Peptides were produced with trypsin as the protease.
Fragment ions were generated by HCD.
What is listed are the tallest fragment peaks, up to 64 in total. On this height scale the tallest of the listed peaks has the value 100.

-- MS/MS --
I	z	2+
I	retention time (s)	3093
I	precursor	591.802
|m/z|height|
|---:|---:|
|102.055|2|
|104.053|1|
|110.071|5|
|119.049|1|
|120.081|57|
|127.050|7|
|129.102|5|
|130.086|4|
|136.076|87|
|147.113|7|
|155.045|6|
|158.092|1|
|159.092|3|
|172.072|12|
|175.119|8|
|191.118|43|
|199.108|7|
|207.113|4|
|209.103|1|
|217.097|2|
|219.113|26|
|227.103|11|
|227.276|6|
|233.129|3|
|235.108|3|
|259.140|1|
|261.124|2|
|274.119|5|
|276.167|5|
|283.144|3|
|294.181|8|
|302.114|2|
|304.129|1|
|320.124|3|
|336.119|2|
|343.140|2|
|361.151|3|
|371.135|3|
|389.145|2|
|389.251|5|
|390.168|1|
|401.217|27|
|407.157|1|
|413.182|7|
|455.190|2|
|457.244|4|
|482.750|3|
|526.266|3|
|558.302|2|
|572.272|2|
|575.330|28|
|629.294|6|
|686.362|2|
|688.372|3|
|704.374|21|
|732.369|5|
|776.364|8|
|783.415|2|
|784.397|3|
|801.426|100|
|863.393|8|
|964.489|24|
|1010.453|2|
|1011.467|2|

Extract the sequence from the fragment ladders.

Precursor m/z 591.802 at 2+ works out to 1181.589 Da neutral mass.

y ladder as read from the C-terminus, with water plus a proton (19.018) as the base:
y1 175.119: +156.101 = R
y2 276.167: +101.048 = T
y3 389.251: +113.084 = L/I
y4 575.330: +186.079 = W
y5 704.374: +129.044 = E
y6 801.426: +97.052 = P
y7 964.489: +163.063 = Y
The whole peptide (MH+) lies 218.11 above the last y ion, matching a gap that fits A + F (order open)

That gives {218.11}YPEWLTR; these steps do not settle the rest. L = Leu or Ile.

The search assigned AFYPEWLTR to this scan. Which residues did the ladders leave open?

AF accounts for the 218.11 gap (calc. 218.106).
Whole peptide: calculated 1181.587 Da, measured 1181.589.

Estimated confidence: 99%
Annotated peaks:
ion	m/z
Imm-E	102.055
Imm-F	120.081
Imm-Y	136.076
y1-NH3	158.092
Imm-W	159.092
y1	175.119
a2	191.118
PE-CO internal	199.108
b2	219.113
PE internal	227.103
YP-CO internal	233.129
y2-NH3	259.140
YP internal	261.124
y2	276.167
y3	389.251
YPE internal	390.168
y6^2+	401.217
PEW internal	413.182
y7^2+	482.750
PEWL internal	526.266
y4-NH3	558.302
y4	575.330
y5-H2O	686.362
y5	704.374
y6-H2O	783.415
y6-NH3	784.397
y6	801.426
y7	964.489